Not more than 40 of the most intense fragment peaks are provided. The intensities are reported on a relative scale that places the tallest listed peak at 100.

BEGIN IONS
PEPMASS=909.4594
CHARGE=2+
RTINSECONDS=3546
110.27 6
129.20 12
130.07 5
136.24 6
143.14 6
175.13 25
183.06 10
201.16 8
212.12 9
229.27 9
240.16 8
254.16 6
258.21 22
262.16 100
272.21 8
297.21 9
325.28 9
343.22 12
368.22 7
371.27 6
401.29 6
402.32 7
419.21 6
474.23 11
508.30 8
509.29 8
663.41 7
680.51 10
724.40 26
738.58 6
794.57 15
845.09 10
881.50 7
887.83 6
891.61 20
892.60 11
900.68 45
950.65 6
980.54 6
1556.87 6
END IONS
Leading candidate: EAGIPAQALTADRFDSR
Match probability: 99%
Close rivals: n/a
Chemical formula: C77H124N24O27
Calculated mass: 1816.9068 Da
Precursor mass error: -1.4 ppm
Matched intensity: 59%
Cleavages seen: 8 of 16
Stretches of unproven order: P5-A8, L9-D12, R13-D15
Peak labels: [(175.13, "y1 +R"), (262.16, "y2 +S"), (680.51, "y5 +RFD"), (724.40, "y13(2+)"), (845.09, "y16(2+) +AGI"), (201.16, "b2 +EA"), (258.21, "b3 +G"), (371.27, "b4 +I"), (738.58, "b8"), (1556.87, "b15"), (663.41, "y5-17"), (183.06, "b2-18"), (240.16, "b3-18"), (343.22, "a4"), (900.68, "p-18(2+)")]

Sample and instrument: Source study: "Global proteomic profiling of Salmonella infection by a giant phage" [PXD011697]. The sample was sourced from Salmonella phage SPN3US. Recorded for this sample: material: cells; medium: M9CA medium with glucose. Peptides were generated by digestion with trypsin. Source instrument: Orbitrap Fusion Lumos. The fragment scans are low resolution (about ±0.5 m/z).